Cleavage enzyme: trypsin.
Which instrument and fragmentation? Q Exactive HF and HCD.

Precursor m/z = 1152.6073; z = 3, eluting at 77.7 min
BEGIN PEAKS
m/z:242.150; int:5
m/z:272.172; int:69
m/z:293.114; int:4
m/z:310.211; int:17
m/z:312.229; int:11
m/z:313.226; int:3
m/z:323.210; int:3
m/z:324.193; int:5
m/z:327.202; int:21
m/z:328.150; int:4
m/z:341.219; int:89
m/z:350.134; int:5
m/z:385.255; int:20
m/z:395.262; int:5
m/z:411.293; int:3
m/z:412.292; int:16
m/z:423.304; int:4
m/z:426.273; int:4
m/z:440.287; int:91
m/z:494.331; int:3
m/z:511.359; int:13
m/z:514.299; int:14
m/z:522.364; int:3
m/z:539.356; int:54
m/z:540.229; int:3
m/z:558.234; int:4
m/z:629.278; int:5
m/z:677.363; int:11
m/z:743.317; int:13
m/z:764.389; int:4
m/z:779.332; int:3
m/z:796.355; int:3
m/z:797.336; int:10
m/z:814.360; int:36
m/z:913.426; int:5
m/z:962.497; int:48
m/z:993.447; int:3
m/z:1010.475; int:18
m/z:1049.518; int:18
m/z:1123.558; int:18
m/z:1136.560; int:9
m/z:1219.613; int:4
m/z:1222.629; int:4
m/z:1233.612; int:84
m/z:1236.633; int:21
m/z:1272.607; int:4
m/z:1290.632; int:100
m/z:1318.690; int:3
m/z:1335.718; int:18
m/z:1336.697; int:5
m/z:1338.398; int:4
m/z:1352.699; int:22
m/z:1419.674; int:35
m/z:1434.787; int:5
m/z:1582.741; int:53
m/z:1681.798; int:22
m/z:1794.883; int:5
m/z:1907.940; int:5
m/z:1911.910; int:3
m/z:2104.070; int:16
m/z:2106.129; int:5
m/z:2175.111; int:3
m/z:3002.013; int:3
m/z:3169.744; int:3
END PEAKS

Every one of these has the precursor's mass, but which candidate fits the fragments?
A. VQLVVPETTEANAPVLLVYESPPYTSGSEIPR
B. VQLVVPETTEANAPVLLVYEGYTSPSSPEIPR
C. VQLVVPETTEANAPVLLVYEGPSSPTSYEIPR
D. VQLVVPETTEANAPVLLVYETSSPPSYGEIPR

Answer: C (VQLVVPETTEANAPVLLVYEGPSSPTSYEIPR). Compare the matched b and y ions: 15 for A, 16 for B, 19 for C and 15 for D.

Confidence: very strong
Identified fragments: 242.150 [int(QL)], 272.172 [y2], 293.114 [int(YE)], 310.211 [int(PVL)], 312.229 [int(LVV)], 313.226 [a3], 323.210 [b3-H2O], 324.193 [b3-NH3], 328.150 [int(PET)], 341.219 [b3], 350.134 [int(YEG)], 385.255 [y3], 412.292 [a4], 440.287 [b4], 511.359 [a5], 514.299 [y4], 522.364 [int(PVLLV)], 539.356 [b5], 629.278 [int(PETTEA)], 677.363 [y5], 764.389 [y6], 962.497 [y8], 1049.518 [y9], 1136.560 [y10], 1233.612 [y11], 1236.633 [y23-NH3++], 1272.607 [y12-H2O], 1290.632 [y12], 1352.699 [b13], 1419.674 [y13], 1582.741 [y14], 1681.798 [y15], 1794.883 [y16], 2175.111 [y20]